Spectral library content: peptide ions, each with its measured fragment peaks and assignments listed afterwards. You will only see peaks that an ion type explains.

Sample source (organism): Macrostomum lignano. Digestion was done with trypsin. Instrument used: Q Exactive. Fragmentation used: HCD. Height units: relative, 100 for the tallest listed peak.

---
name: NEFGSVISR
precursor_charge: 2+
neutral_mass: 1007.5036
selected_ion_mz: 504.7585
mzs: [102.055, 112.087, 120.081, 158.092, 175.119, 201.123, 205.097, 216.098, 226.082, 226.118, 227.066, 244.093, 244.128, 245.124, 262.151, 292.129, 358.208, 374.134, 375.235, 391.161, 391.197, 474.303, 561.335, 600.347, 618.356, 747.414, 765.424, 894.467]
intensities: [29, 3, 62, 5, 25, 5, 4, 71, 33, 5, 4, 45, 6, 7, 15, 4, 6, 5, 21, 12, 3, 14, 17, 7, 89, 5, 100, 4]
ann: ["immonium E", "immonium R-NH3", "immonium F", "y1-NH3+", "y1+", "IS internal", "FG internal", "a2+", "b2-H2O+", "GSV-H2O internal", "b2-NH3+", "b2+", "GSV internal", "y2-NH3+", "y2+", "FGS internal", "y3-NH3+", "b3-NH3+", "y3+", "b3+", "FGSV internal", "y4+", "y5+", "y6-H2O+", "y6+", "y7-H2O+", "y7+", "y8+"]
Estimated confidence: high, 99%

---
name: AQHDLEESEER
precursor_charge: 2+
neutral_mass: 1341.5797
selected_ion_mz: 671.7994
mzs: [102.056, 110.072, 158.093, 175.119, 183.077, 200.103, 253.093, 287.135, 304.162, 319.151, 320.135, 337.163, 366.178, 433.205, 452.189, 495.220, 520.237, 537.280, 563.245, 565.273, 572.250, 627.274, 627.768, 631.269, 649.280, 694.315, 760.311, 778.322, 891.407, 989.404, 1006.434, 1143.493]
intensities: [3, 100, 3, 25, 19, 19, 43, 3, 29, 16, 3, 20, 5, 4, 17, 4, 18, 3, 5, 5, 54, 5, 6, 3, 23, 3, 4, 30, 50, 3, 75, 38]
ann: ["immonium E", "immonium H", "y1-NH3+", "y1+", "b2-NH3+", "b2+", "HD internal", "y2-NH3+", "y2+", "b3-H2O+", "b3-NH3+", "b3+", "HDL internal", "y3+", "b4+", "HDLE internal", "y4+", "a5+", "y9-H2O++", "b5+", "y9++", "y10-H2O++", "y10-NH3++", "y5-H2O+", "y5+", "b6+", "y6-H2O+", "y6+", "y7+", "y8-NH3+", "y8+", "y9+"]
Estimated confidence: high, 99%